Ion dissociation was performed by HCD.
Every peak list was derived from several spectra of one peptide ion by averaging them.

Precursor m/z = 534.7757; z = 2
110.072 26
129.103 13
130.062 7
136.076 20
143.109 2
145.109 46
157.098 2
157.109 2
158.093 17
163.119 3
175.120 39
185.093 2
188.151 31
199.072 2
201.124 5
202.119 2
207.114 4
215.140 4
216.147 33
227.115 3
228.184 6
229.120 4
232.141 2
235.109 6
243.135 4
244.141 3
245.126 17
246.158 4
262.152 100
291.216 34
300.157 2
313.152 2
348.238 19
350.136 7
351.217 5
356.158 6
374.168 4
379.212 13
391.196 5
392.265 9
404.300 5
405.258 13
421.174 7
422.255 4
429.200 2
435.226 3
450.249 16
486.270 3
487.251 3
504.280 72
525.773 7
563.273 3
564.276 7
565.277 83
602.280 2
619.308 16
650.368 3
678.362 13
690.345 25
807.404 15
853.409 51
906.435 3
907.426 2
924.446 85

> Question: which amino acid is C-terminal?
The residue is arginine (R).

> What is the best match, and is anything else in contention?
[+144.1021]-AYADIESR [99%]

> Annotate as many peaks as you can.
  175.120 y1+
  262.152 y2+
  391.196 y3+
  504.280 y4+
  619.308 y5+
  690.345 y6+
  853.409 y7+
  216.147 b1+
  379.212 b2+
  450.249 b3+
  565.277 b4+
  678.362 b5+
  807.404 b6+
  157.109 y1-H2O+
  158.093 y1-NH3+
  244.141 y2-H2O+
  245.126 y2-NH3+
  374.168 y3-NH3+
  486.270 y4-H2O+
  487.251 y4-NH3+
  602.280 y5-NH3+
  188.151 a1+
  351.217 a2+
  422.255 a3+
  650.368 a5+
  525.773 prec-H2O++
  201.124 DI-CO internal
  207.114 YA-CO internal
  215.140 IE-CO internal
  229.120 DI internal
  235.109 YA internal
  243.135 IE internal
  300.157 ADI internal
  350.136 YAD internal
  429.200 ADIE internal
  136.076 imm(Y)
  145.109 cleaved tag

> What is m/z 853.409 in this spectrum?
m/z 853.409 is y7+: the last 7 residues (YADIESR), charge 1+.

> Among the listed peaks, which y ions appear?
y1, y2, y3, y4, y5, y6 and y7.

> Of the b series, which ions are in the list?
b1, b2, b3, b4, b5 and b6.